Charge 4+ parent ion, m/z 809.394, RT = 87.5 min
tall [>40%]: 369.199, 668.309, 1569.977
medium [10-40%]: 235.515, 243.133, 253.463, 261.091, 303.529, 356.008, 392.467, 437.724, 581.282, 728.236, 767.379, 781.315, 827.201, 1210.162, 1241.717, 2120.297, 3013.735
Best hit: QAAYNAGIKDIEFWLGEMETSLVSPDHGR, 60%; alternatively none of these, 40%
Peaks accounted for:
369.199 → y3
581.282 → y5
668.309 → y6
767.379 → y7

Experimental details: Organism(s): Schistosoma mansoni. Sample conditions: material: esophageal fragment; time: adult, 45 days after mouse infection. Proteins were cut into peptides with trypsin.